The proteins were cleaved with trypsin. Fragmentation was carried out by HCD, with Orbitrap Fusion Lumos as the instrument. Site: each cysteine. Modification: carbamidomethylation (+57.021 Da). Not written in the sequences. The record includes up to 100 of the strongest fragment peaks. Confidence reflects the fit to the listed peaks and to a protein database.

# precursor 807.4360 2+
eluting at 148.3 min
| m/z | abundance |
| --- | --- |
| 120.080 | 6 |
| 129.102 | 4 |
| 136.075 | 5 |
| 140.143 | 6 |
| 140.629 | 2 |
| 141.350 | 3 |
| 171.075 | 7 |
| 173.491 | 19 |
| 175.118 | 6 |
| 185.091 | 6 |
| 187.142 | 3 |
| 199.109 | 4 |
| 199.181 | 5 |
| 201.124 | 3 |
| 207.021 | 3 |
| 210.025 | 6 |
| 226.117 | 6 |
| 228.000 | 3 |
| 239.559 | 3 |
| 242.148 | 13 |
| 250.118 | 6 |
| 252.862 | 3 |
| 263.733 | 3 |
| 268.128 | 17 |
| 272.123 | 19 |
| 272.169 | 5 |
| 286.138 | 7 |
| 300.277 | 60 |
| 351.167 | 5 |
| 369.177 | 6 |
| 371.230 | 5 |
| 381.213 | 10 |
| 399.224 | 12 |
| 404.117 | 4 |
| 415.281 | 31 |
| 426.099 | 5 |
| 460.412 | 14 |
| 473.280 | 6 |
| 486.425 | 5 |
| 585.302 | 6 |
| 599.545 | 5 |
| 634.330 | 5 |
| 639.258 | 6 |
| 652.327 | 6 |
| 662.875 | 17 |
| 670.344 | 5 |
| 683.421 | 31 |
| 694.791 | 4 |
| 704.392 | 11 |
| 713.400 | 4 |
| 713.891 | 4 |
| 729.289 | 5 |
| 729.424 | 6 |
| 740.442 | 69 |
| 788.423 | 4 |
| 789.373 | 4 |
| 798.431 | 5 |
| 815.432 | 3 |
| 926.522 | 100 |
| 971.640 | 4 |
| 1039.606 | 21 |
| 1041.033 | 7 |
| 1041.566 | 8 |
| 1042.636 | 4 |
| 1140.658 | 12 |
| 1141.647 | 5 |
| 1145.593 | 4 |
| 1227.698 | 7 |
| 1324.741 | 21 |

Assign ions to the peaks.
175.118 y1, 473.280 y5, 683.421 y7, 740.442 y8, 926.522 y9, 1039.606 y10, 1140.658 y11, 1227.698 y12, 1324.741 y13, 662.875 y13++, 713.400 y14++, 704.392 y14-H2O++, 171.075 b2-H2O, 272.123 b3-H2O, 369.177 b4-H2O, 670.344 b7-H2O, 798.431 precursor-H2O++, 185.091 int(PS), 199.109 int(TP), 242.148 int(GLA), 268.128 int(TPS-H2O), 286.138 int(TPS), 399.224 int(PSTI), 585.302 int(PSTIW)

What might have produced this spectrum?
  STTPSTIWGPLGGLAR, probability 99%

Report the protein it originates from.
mRNA decay activator protein ZFP36 (Zfp36, P22893), residues 248 to 263.

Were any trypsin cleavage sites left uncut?
No missed sites.

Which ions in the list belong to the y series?
y1, y5, y7, y8, y9, y10, y11, y12, y13 and y14.